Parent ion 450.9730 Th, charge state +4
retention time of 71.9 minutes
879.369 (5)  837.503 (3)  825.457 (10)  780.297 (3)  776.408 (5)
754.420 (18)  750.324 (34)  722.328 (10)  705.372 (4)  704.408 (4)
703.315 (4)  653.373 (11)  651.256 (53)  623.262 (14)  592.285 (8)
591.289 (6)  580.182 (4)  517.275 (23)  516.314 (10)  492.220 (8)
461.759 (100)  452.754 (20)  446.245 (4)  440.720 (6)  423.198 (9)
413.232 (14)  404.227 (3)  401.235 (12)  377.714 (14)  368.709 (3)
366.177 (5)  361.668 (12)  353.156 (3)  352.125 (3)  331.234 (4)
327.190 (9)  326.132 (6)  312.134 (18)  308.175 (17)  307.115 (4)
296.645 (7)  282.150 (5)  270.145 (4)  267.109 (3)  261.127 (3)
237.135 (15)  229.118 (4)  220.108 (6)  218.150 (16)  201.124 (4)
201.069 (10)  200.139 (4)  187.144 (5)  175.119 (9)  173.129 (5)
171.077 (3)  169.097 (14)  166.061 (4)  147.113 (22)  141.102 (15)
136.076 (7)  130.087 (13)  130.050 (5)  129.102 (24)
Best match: VHEGC[Nethylmaleimide]VEPATHNALAK
Confidence in the match: high
Modifications: N-ethylmaleimide on C5 | Elemental formula: C77H121N23O25S | Intensity explained: 76% | Cleavages seen: 13 of 15 | Organism: Drosophila melanogaster | Neutral mass: 1799.863 Da | Residues the ladder does not order: V1-H2, N12-A13
Peak identities:
461.759,y9 2+
651.256,b5
750.324,b6
129.102,y1-H2O
517.275,y10-H2O 2+
147.113,y1
452.754,y9-H2O 2+
754.420,y7
308.175,y9 3+
218.150,y2
141.102,internal-PA-CO
237.135,b2
169.097,internal-PA
413.232,y8 2+
623.262,a5
377.714,y7 2+
130.087,y1-NH3
653.373,y6
825.457,y8
722.328,a6
516.314,y5
327.190,y6 2+
423.198,b4
592.285,internal-PATHNA
326.132,b5 2+
366.177,b3
879.369,b7
270.145,internal-PAT
201.124,y2-NH3
200.139,y2-H2O
229.118,internal-VE
331.234,y3
368.709,y7-H2O 2+
353.156,internal-THN
404.227,y8-H2O 2+
267.109,internal-HE

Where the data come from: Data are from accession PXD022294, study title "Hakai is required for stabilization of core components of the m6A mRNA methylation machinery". Sample origin: Drosophila melanogaster. The enzyme used for digestion was trypsin. Note that the data were acquired on Q Exactive Plus with HCD fragmentation.